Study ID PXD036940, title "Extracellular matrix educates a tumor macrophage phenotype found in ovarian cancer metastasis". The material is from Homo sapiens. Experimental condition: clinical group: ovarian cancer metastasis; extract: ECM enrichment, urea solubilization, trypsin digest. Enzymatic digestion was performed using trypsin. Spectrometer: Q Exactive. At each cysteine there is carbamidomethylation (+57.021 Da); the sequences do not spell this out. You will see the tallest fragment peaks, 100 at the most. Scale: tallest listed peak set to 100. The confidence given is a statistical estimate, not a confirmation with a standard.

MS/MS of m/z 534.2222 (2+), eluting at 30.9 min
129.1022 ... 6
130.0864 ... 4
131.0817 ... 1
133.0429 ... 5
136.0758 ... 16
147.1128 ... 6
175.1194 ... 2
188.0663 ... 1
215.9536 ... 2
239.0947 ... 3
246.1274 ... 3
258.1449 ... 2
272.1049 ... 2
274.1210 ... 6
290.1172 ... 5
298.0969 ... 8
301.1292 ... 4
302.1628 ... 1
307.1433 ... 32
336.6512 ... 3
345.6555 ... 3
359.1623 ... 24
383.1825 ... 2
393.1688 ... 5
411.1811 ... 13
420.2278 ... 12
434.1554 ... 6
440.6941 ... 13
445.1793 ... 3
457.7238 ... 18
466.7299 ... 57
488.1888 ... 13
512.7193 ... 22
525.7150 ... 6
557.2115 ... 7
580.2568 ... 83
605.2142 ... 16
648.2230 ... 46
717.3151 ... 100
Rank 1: (carb)-GSYHCICK 90%
PTMs: carbamylation on the N-terminus | Theoretical neutral mass: 1066.4324 Da | Precursor error: -2.4 ppm | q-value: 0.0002 | From protein: Fibrillin-1 (FBN1, P35555) | Protein's organism: Homo sapiens | Stretches of unproven order: G1-S2
Annotated peaks: 147.1128 is y1, 307.1433 is y2, 420.2278 is y3, 580.2568 is y4, 717.3151 is y5, 359.1623 is y5^2, 440.6941 is y6^2, 188.0663 is b2, 488.1888 is b4, 648.2230 is b5, 129.1022 is y1-H2O, 130.0864 is y1-NH3, 290.1172 is y2-NH3, 525.7150 is parent-NH3^2, 246.1274 is internal CI-CO, 274.1210 is internal CI, 298.0969 is internal HC, 301.1292 is internal YH, 411.1811 is internal HCI, 434.1554 is internal CIC, 133.0429 is C(cam) immonium, 136.0758 is Y immonium